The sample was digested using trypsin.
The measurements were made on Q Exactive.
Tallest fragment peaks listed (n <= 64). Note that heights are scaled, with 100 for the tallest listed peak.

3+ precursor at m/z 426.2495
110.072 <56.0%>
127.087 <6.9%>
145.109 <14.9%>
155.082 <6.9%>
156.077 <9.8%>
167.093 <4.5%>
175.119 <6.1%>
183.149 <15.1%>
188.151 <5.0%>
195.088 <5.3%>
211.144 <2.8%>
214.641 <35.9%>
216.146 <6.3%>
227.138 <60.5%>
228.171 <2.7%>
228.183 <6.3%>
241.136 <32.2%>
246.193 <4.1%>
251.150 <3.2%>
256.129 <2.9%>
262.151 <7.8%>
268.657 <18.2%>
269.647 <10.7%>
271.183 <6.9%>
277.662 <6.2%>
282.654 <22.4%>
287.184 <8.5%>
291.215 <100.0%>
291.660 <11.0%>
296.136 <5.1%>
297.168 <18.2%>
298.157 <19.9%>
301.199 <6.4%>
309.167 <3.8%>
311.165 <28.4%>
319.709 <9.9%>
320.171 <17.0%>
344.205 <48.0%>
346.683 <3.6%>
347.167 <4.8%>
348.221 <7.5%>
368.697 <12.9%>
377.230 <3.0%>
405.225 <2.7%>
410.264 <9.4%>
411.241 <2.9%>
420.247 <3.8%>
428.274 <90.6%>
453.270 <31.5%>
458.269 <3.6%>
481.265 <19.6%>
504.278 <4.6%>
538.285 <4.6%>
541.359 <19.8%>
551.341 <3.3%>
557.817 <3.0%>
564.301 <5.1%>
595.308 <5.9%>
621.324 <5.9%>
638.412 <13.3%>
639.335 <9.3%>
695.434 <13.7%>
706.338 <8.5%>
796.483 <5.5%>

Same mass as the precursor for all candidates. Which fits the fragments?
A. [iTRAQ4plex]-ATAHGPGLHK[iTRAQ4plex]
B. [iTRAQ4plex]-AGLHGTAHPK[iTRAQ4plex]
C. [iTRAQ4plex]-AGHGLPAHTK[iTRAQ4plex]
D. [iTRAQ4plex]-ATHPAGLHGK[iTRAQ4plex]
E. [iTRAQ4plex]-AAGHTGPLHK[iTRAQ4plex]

E. Ion matches (b and y): 10 for A, 2 for B, 2 for C, 2 for D and 19 for E.

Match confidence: 0.99
Matched peaks: 110.072 [immonium H]; 127.087 [int. GP-CO]; 145.109 [cleaved tag]; 155.082 [int. GP]; 167.093 [int. GH-CO]; 183.149 [int. PL-CO]; 188.151 [a1]; 195.088 [int. GH]; 211.144 [int. PL]; 214.641 [y2^2]; 216.146 [b1]; 241.136 [b4^2]; 251.150 [int. LH]; 256.129 [int. TGP]; 271.183 [y3^2]; 282.654 [b5-H2O^2]; 287.184 [b2]; 291.215 [y1]; 291.660 [b5^2]; 296.136 [int. GHT]; 311.165 [b6-H2O^2]; 319.709 [y4^2]; 320.171 [b6^2]; 344.205 [b3]; 348.221 [y5^2]; 368.697 [b7^2]; 405.225 [int. GPLH]; 410.264 [y2-H2O]; 420.247 [parent-H2O^3]; 428.274 [y2]; 453.270 [a4]; 458.269 [y7-H2O^2]; 481.265 [b4]; 541.359 [y3]; 564.301 [b5-H2O]; 621.324 [b6-H2O]; 638.412 [y4]; 639.335 [b6]; 695.434 [y5]; 796.483 [y6]